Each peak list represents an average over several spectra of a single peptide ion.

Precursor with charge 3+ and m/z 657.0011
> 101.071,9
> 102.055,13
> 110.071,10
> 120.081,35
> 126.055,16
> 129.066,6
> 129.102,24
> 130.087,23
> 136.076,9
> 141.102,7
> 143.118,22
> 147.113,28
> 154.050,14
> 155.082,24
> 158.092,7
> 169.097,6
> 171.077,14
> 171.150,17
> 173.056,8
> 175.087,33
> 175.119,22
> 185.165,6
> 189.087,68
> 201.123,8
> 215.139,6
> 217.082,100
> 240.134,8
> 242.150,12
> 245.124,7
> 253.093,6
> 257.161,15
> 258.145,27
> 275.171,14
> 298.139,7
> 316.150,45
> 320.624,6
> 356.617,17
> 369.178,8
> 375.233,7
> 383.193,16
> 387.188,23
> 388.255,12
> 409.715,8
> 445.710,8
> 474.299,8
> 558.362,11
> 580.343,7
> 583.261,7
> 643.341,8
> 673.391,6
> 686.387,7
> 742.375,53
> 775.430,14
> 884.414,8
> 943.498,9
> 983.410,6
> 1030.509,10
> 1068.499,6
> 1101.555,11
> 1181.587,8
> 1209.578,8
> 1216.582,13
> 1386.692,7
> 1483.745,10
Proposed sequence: SEVAVPGIDASTFDGIIQK and a sodium ion in place of a proton (+21.982 Da), position not fixed by the fragments
Confidence in the match: near certain, 99%
Alternative assignments: nothing close
Protein match: Peroxiredoxin OsmC (osmC, P0C0L2); Location: 102-120; Species: Escherichia coli
Annotation:
> 101.071,9 "imm(Q)"
> 102.055,13 "imm(E)"
> 110.071,10 "?"
> 120.081,35 "imm(F)"
> 126.055,16 "?"
> 129.066,6 "?"
> 129.102,24 "y1-H2O"
> 130.087,23 "y1-NH3"
> 136.076,9 "?"
> 141.102,7 "?"
> 143.118,22 "?"
> 147.113,28 "y1"
> 154.050,14 "?"
> 155.082,24 "int(PG)"
> 158.092,7 "?"
> 169.097,6 "?"
> 171.077,14 "?"
> 171.150,17 "?"
> 173.056,8 "?"
> 175.087,33 "?"
> 175.119,22 "?"
> 185.165,6 "?"
> 189.087,68 "a2"
> 201.123,8 "?"
> 215.139,6 "?"
> 217.082,100 "b2"
> 240.134,8 "?"
> 242.150,12 "int(IQ)"
> 245.124,7 "?"
> 253.093,6 "?"
> 257.161,15 "y2-H2O"
> 258.145,27 "y2-NH3"
> 275.171,14 "y2"
> 298.139,7 "b3-H2O"
> 316.150,45 "b3"
> 320.624,6 "?"
> 356.617,17 "?"
> 369.178,8 "b4-H2O"
> 375.233,7 "?"
> 383.193,16 "int(PGID)"
> 387.188,23 "b4"
> 388.255,12 "y3"
> 409.715,8 "?"
> 445.710,8 "?"
> 474.299,8 "?"
> 558.362,11 "y5"
> 580.343,7 "?"
> 583.261,7 "?"
> 643.341,8 "?"
> 673.391,6 "?"
> 686.387,7 "?"
> 742.375,53 "y14++"
> 775.430,14 "?"
> 884.414,8 "?"
> 943.498,9 "?"
> 983.410,6 "?"
> 1030.509,10 "y9"
> 1068.499,6 "?"
> 1101.555,11 "y10"
> 1181.587,8 "?"
> 1209.578,8 "?"
> 1216.582,13 "y11"
> 1386.692,7 "y13"
> 1483.745,10 "y14"

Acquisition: Sample origin: Escherichia coli. Ion dissociation was performed by HCD.